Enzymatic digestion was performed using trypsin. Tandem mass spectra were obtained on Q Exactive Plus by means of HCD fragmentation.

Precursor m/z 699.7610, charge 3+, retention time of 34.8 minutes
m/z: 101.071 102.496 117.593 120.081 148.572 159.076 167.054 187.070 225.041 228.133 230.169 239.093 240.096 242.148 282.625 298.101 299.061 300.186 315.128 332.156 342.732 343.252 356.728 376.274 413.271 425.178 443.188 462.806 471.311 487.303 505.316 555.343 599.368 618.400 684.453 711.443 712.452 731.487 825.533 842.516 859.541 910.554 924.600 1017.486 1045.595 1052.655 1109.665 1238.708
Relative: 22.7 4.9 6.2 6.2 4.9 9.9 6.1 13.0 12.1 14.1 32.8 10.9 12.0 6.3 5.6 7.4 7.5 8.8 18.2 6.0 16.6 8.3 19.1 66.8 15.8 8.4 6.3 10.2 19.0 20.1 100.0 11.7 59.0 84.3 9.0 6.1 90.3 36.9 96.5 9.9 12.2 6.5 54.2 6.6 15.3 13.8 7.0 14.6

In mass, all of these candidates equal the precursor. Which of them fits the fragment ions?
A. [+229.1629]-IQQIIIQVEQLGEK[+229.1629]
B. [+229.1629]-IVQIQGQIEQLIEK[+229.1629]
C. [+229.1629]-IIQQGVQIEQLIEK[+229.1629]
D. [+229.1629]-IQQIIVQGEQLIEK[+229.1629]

D
Looking at matched b and y ions, we get 7 for A, 7 for B, 8 for C and 13 for D.

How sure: confident
Identified fragments:
- Q immonium, 101.071
- internal-GE-CO, 159.076
- internal-GE, 187.070
- internal-VQ, 228.133
- intact tag, 230.169
- internal-QI, 242.148
- internal-QGE, 315.128
- b1, 343.252
- y1, 376.274
- internal-QGEQ, 443.188
- b2, 471.311
- y2-H2O, 487.303
- y2, 505.316
- b3, 599.368
- y3, 618.400
- a4, 684.453
- b4, 712.452
- y4, 731.487
- b5, 825.533
- y5-NH3, 842.516
- y5, 859.541
- b6, 924.600
- y7, 1045.595
- b7, 1052.655